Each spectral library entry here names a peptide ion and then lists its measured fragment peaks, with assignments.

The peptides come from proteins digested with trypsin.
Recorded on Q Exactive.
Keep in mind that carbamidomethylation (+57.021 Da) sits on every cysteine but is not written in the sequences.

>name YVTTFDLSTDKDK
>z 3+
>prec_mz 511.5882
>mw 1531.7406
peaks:
(110.072, 4)|(119.050, 3)|(120.081, 23) <Imm-F>|(129.102, 14) <y1-H2O>|(130.087, 14) <y1-NH3>
(136.076, 100) <Imm-Y>|(147.113, 7) <y1>|(149.023, 5)|(157.098, 5)|(159.092, 7)
(170.061, 4)|(171.149, 12)|(173.129, 3) <int. VT-CO>|(175.107, 16) <int. TT-CO>|(185.093, 7) <int. TT-H2O>
(199.144, 4)|(201.124, 5) <int. VT>|(203.103, 15) <int. TT>|(221.129, 9) <int. TF-CO>|(226.119, 4)
(235.145, 73) <a2>|(244.129, 5) <y2-H2O>|(249.123, 3) <int. TF>|(255.150, 3)|(262.141, 5) <y2>
(263.102, 3) <int. FD>|(263.139, 16) <b2>|(272.176, 3)|(312.179, 4)|(332.160, 5)
(354.239, 6)|(361.220, 5)|(364.149, 5) <int. TFD>|(390.237, 8) <y3>|(403.717, 3) <y7(2+)>
(460.288, 3)|(465.197, 6) <int. TTFD>|(505.264, 6) <y4>|(513.586, 5)|(534.766, 11) <y9(2+)>
(568.295, 3)|(576.787, 3)|(585.292, 7) <y10(2+)>|(588.767, 9)|(604.283, 3)
(604.793, 3)|(605.291, 3)|(606.310, 9) <y5>|(626.806, 3) <y11-H2O(2+)>|(627.309, 3) <b11-H2O(2+)>
(635.813, 18) <y11(2+)>|(645.317, 4)|(667.342, 15)|(685.346, 3) <y12(2+)>|(693.343, 25) <y6>
(716.875, 4)|(733.326, 4)|(761.393, 3)|(806.427, 14) <y7>|(862.373, 4)
(903.437, 3) <y8-H2O>|(921.453, 23) <y8>|(1068.524, 22) <y9>|(1169.561, 4) <y10>
Estimated confidence: firm, 99%

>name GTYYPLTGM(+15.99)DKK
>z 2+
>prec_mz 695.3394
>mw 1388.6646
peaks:
(110.072, 2)|(129.102, 6) <y1-H2O>|(136.076, 50) <Imm-Y>|(141.066, 1) <b2-H2O>|(147.113, 2) <y1>
(175.119, 5)|(191.083, 2)|(260.197, 5)|(274.185, 1)|(275.007, 2)
(275.208, 2) <y2>|(276.133, 1)|(299.139, 7)|(304.130, 33) <b3-H2O>|(308.090, 100)
(322.139, 14) <b3>|(336.118, 2)|(338.181, 4)|(350.149, 1)|(376.193, 2)
(379.710, 2)|(435.196, 5)|(442.714, 1)|(453.241, 11) <y8(2+)>|(457.208, 4)
(470.119, 2)|(489.280, 1)|(534.771, 5) <y9(2+)>|(538.222, 1)|(550.725, 4)
(590.325, 4)|(594.297, 2) <y5>|(621.763, 1)|(622.261, 2)|(630.268, 1)
(633.263, 2)|(633.768, 8)|(642.276, 2)|(642.777, 12)|(647.269, 1)
(651.281, 12)|(651.781, 24)|(655.286, 1)|(655.783, 5)|(656.774, 2)
(663.341, 1) <precursor-CH4SO(2+)>|(663.840, 2) <precursor-CH4SO(2+) iso1>|(664.288, 6)|(664.791, 19)|(673.292, 7)
(673.796, 9)|(674.296, 9)|(681.336, 2)|(686.797, 7)|(759.367, 2)
(808.417, 5) <y7>|(835.440, 2)|(841.479, 17) <y8-CH4SO>|(879.470, 7)|(884.419, 6)
(905.477, 45) <y8>|(1040.453, 2)|(1068.534, 6) <y9>|(1415.656, 1)
Estimated confidence: firm, 99%

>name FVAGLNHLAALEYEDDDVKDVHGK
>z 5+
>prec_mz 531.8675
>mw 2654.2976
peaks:
(200.140, 11)|(204.135, 20) <y2>|(219.150, 59) <a2>|(233.129, 12)|(247.108, 10)
(247.145, 30) <b2>|(249.053, 27)|(261.125, 26)|(265.119, 14) <int. EY-CO>|(267.063, 100)
(275.209, 16)|(293.113, 10) <int. EY>|(341.194, 10) <y3>|(342.131, 8)|(361.198, 16) <b7-H2O(2+)>
(374.207, 8)|(390.211, 9)|(391.728, 12) <y7(2+)>|(429.260, 9)|(440.263, 14) <y4>
(451.230, 7)|(462.257, 9) <b9(2+)>|(470.225, 9)|(471.747, 5)|(474.219, 4)
(484.774, 11)|(486.338, 17)|(494.279, 8)|(497.776, 8) <b10(2+)>|(506.756, 4) <y9(2+)>
(536.261, 9)|(536.593, 18)|(536.927, 21)|(555.288, 14) <y5>|(564.263, 27) <y10(2+)>
(564.773, 21)|(606.337, 8)|(616.331, 43)|(619.786, 27) <y11-H2O(2+)>|(628.792, 41) <y11(2+)>
(677.380, 23)|(678.364, 28)|(683.381, 12) <y6>|(688.301, 32)|(710.325, 59) <y12(2+)>
(744.432, 9)|(748.412, 38)|(756.363, 7)|(765.842, 23) <y13-H2O(2+)>|(774.846, 10) <y13(2+)>
(775.353, 12) <y13(2+) iso1>|(782.458, 4) <y7>|(791.452, 10)|(801.400, 16)|(804.377, 10)
(804.891, 4)|(861.488, 9)|(862.503, 4)|(905.472, 8)|(923.506, 11) <b9>
(990.542, 11)|(994.552, 34) <b10>|(1012.506, 8) <y9>|(1127.528, 9) <y10>
Estimated confidence: firm, 99%

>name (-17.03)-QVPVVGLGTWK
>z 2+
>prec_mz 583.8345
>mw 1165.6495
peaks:
(84.045, 12) <a1>|(84.081, 15) <Imm-K-NH3>|(86.097, 100) <Imm-L/I>|(102.055, 13)|(108.045, 23)
(110.072, 20)|(120.081, 46)|(129.102, 24) <y1-H2O>|(130.087, 6) <y1-NH3>|(136.076, 13)
(143.117, 4)|(147.113, 18) <y1>|(159.092, 5) <Imm-W>|(169.134, 47)|(175.073, 3)
(183.113, 4) <a2>|(185.129, 5)|(197.129, 24)|(199.181, 3)|(207.113, 11)
(209.129, 58)|(219.728, 4)|(230.010, 4)|(232.002, 4)|(235.108, 12)
(249.124, 3)|(255.020, 5)|(263.104, 5)|(268.202, 4)|(277.117, 3)
(289.027, 4)|(308.090, 29)|(308.161, 16) <b3>|(317.018, 4)|(329.184, 3) <int. GLGT>
(333.193, 5) <y2>|(342.201, 5)|(371.000, 3)|(379.233, 6) <a4>|(392.147, 5)
(407.230, 6) <b4>|(464.956, 18)|(469.014, 3)|(478.303, 4)|(478.784, 29) <y9(2+)>
(491.263, 5) <y4>|(571.318, 3)|(603.804, 4)|(604.335, 4)|(661.368, 41) <y6>
(746.377, 6)|(760.435, 39) <y7>|(830.450, 4)|(859.504, 7) <y8>|(1046.179, 4)
Estimated confidence: firm, 99%

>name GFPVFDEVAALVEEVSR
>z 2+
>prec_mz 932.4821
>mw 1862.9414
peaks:
(138.057, 2)|(153.230, 3)|(169.134, 4)|(187.782, 2)|(197.128, 3)
(222.257, 3)|(249.052, 4)|(262.151, 6) <y2>|(267.062, 4)|(302.151, 4) <b3>
(308.090, 100)|(463.305, 4)|(607.071, 6)|(668.096, 4)|(731.069, 4)
(831.449, 5) <y7>|(902.502, 8) <y8>|(973.533, 17) <y9>|(1072.613, 6) <y10>|(1082.114, 4)
(1316.676, 14) <y12>|(1463.746, 8) <y13>|(1464.750, 14)
Estimated confidence: firm, 99%

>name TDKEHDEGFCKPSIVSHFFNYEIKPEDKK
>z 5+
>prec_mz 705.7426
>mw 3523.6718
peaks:
(267.063, 21)|(275.208, 91) <y2>|(308.090, 47)|(342.129, 22) <int. PED>|(470.224, 20) <int. KPED>
(598.320, 19) <y5-H2O>|(610.076, 20)|(611.281, 18) <b5>|(616.332, 100) <y5>|(662.930, 22)
(668.843, 18)|(669.096, 19)|(671.094, 29)|(674.284, 30) <b11(2+)>|(675.805, 22)
(697.343, 24)|(702.146, 38) <precursor-H2O(5+)>|(702.341, 80) <precursor-NH3(5+)>|(702.542, 74) <precursor-NH3(5+) iso1>|(702.741, 53) <precursor-NH3(5+) iso2>
(702.942, 34) <precursor-NH3(5+) iso3>|(703.140, 24)|(725.346, 15)|(726.309, 20) <b6>|(726.716, 19) <y18(3+)>
(727.394, 26) <y6-NH3>|(744.427, 21) <y6>|(754.684, 21) <b19(3+)>|(763.874, 17)|(768.860, 43)
(779.404, 21) <y12(2+)>|(779.906, 28) <y12(2+) iso1>|(788.362, 46)|(792.697, 19) <b20(3+)>|(796.637, 15)
(813.378, 47)|(813.627, 90)|(813.877, 100) <b14-H2O(2+)>|(818.394, 22)|(823.406, 16)
(828.158, 20)|(838.383, 15)|(845.402, 15)|(845.647, 27)|(845.898, 44)
(846.410, 18)|(847.387, 24)|(848.430, 20)|(850.157, 15)|(857.520, 14) <y7>
(859.424, 19)|(890.073, 32) <b22(3+)>|(890.400, 60)|(891.065, 45)|(891.430, 28)
(912.432, 22)|(915.929, 27) <b16(2+)>|(928.098, 16)|(984.453, 15) <b17(2+)>|(1017.507, 18)
(1059.441, 19) <b9>|(1219.478, 19) <b10>|(1264.642, 15)|(1334.606, 15) <b22(2+)>
Estimated confidence: firm, 99%